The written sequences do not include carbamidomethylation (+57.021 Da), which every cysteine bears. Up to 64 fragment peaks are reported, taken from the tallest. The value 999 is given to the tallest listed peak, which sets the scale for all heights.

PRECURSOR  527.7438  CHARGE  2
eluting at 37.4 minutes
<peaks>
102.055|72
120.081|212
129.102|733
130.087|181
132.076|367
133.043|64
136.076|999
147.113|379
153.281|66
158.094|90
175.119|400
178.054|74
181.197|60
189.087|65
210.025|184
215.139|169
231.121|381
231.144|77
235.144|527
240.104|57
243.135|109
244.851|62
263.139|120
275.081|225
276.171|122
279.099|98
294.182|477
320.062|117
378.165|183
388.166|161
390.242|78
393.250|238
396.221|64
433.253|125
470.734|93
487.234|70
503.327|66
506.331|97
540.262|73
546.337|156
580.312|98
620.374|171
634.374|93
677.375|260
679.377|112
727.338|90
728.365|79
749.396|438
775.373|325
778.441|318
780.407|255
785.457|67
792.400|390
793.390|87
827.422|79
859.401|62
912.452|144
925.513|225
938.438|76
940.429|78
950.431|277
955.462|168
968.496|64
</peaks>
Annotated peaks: 147.113 = y1 +K | 294.182 = y2 +F | 393.250 = y3 +V | 506.331 = y4 +L | 620.374 = y5 +N | 780.407 = y6 +C | 940.429 = y7 +C | 275.081 = b2 +NC | 129.102 = y1-H2O | 130.087 = y1-NH3 | 276.171 = y2-H2O | 120.081 = Imm-F | 133.043 = Imm-C(cam)
Assignment: NCCNLVFK (confident, 99%)
Modifications: only the fixed ones
Calculated monoisotopic mass: 1053.4736 Da
Matched intensity: 27%
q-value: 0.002
Observed mass: 1053.473 Da
Residues the ladder does not order: none

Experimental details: Enzymatic digestion was performed using trypsin. Fragmentation by HCD; spectra measured on Q Exactive.